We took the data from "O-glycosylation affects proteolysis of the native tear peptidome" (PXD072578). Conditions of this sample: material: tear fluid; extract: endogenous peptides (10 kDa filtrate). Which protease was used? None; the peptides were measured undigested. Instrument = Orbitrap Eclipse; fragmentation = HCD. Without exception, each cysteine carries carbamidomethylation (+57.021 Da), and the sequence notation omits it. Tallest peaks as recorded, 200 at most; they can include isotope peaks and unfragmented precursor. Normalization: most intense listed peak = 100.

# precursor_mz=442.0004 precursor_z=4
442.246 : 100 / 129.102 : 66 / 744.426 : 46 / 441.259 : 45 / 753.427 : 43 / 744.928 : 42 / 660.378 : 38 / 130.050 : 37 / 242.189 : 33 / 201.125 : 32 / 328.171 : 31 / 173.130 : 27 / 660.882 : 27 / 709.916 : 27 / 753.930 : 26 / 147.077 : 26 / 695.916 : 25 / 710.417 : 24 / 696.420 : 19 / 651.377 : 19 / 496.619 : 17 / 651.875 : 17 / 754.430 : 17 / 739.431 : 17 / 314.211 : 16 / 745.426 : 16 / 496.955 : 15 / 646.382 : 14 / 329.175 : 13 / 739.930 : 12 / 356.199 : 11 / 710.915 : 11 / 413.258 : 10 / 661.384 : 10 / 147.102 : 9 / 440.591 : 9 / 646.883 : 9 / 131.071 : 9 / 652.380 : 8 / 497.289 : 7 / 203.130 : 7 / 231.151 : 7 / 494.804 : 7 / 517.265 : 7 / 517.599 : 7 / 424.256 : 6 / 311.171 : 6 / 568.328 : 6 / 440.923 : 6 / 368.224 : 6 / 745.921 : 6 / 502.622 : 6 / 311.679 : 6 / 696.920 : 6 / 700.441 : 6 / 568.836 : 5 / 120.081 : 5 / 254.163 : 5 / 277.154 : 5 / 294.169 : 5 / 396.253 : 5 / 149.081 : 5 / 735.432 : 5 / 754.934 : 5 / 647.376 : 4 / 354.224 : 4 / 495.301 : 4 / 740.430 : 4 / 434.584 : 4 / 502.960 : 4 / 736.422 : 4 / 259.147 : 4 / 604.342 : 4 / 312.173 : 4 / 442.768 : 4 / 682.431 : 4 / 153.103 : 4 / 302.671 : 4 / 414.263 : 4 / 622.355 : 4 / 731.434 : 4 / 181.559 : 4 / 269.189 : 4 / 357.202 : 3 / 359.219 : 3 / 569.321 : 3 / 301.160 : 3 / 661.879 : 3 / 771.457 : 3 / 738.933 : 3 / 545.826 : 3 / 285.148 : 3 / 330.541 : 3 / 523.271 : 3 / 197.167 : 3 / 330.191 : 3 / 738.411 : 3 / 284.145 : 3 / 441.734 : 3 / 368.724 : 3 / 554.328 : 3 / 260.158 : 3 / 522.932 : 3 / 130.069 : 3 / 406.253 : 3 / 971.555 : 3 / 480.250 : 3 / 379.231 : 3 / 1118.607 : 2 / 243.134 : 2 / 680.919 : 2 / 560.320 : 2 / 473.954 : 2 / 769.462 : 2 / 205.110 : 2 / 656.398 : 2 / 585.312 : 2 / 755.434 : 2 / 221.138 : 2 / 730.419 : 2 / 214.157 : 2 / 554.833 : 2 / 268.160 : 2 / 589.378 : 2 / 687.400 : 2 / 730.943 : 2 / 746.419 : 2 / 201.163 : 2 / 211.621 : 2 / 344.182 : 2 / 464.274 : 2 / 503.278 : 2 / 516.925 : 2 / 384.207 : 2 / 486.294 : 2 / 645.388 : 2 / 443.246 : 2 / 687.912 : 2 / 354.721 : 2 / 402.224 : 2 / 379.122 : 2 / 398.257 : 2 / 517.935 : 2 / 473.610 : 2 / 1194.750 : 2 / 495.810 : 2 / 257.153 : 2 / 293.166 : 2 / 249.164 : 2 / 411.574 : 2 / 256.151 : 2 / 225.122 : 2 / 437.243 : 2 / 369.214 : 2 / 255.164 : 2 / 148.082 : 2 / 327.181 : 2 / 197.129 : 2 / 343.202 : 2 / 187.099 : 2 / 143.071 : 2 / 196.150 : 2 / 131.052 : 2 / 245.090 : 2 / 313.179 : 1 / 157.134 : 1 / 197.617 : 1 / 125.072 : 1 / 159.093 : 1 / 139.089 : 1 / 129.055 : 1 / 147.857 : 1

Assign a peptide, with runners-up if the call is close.
1. HRQLSLPRFPSVSLQ [high]

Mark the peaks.
* 120.081 = Imm-F
* 130.050 = y1-NH3
* 131.052 = y1-NH3 13C
* 147.077 = y1
* 148.082 = y1 13C
* 211.621 = b3(2+)
* 243.134 = y2-NH3
* 260.158 = y2
* 268.160 = b4(2+)
* 294.169 = b2
* 302.671 = b5-H2O(2+)
* 311.679 = b5(2+)
* 314.211 = int LSL
* 359.219 = b6-H2O(2+)
* 368.224 = b6(2+)
* 368.724 = b6(2+) 13C
* 398.257 = int RQL
* 411.574 = b10(3+)
* 473.610 = b12(3+)
* 494.804 = b8(2+)
* 495.301 = b8(2+) 13C
* 502.622 = b13(3+)
* 502.960 = b13(3+) 13C
* 568.328 = b9(2+)
* 604.342 = b5-H2O
* 622.355 = b5
* 651.377 = b11-H2O(2+)
* 651.875 = b11-H2O(2+) 13C
* 652.380 = b11-H2O(2+) 13C2
* 660.378 = b11(2+)
* 660.882 = b11(2+) 13C
* 661.384 = b11(2+) 13C2
* 709.916 = b12(2+)
* 710.417 = b12(2+) 13C
* 710.915 = b12(2+) 13C2
* 735.432 = b6
* 736.422 = y13(2+)
* 744.426 = b13-H2O(2+)
* 744.928 = b13-H2O(2+) 13C
* 745.426 = b13-H2O(2+) 13C2
* 753.427 = b13(2+)
* 753.930 = b13(2+) 13C
* 754.430 = b13(2+) 13C2
* 754.934 = b13(2+) 13C3
* 971.555 = b8-NH3
* 1118.607 = b9-NH3

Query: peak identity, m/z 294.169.
For m/z 294.169, the assignment is b2: the first 2 residues (HR), charge 1+.

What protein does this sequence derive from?
Proline-rich protein 4 (PRR4, Q16378), residues 99 to 113.

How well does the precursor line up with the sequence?
Calc. m/z 442.0021, error -4.0 ppm.